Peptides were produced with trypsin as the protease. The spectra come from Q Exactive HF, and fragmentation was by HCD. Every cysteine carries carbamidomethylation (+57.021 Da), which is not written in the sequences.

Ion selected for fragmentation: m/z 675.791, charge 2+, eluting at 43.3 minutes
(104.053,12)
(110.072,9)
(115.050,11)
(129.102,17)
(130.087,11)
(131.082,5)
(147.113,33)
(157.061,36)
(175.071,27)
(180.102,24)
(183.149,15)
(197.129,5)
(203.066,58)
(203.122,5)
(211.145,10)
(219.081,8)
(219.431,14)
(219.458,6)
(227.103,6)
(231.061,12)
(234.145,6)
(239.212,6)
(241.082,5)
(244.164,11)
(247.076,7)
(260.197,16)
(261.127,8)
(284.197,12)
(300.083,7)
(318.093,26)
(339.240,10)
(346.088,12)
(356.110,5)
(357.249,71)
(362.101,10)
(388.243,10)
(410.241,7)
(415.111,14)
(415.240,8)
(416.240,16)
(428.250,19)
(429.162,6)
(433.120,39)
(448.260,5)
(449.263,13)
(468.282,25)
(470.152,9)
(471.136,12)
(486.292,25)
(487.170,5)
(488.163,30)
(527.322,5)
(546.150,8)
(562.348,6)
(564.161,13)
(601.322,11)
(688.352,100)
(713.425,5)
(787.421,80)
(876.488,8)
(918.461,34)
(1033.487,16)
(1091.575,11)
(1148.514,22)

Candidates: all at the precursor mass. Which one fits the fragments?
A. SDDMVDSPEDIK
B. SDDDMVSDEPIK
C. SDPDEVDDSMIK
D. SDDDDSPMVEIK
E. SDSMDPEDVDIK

B, sequence SDDDMVSDEPIK. Counting the matched b and y ions gives 8 for A, 14 for B, 4 for C, 8 for D and 4 for E.

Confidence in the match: confident, 99%
Fragment matches:
M immonium: 104.053
y1-H2O: 129.102
y1-NH3: 130.087
y1: 147.113
a2: 175.071
internal PI-CO: 183.149
b2: 203.066
internal PI: 211.145
internal DM-CO: 219.081
internal EP: 227.103
internal DD: 231.061
internal DM: 247.076
y2: 260.197
b3-H2O: 300.083
b3: 318.093
y3-H2O: 339.240
internal DDD: 346.088
y3: 357.249
internal DDM: 362.101
b4-H2O: 415.111
internal SDEP: 429.162
b4: 433.120
y4-H2O: 468.282
y4: 486.292
b5-H2O: 546.150
b5: 564.161
y5: 601.322
y6: 688.352
y7: 787.421
y8: 918.461
y9: 1033.487
y10: 1148.514
Another precursor seems to contribute: IM[Oxidation]NTYSVVPSPK (2+), giving y2 244.164, b2 261.127, y4 428.250, y5 527.322, y8 876.488, y10 1091.575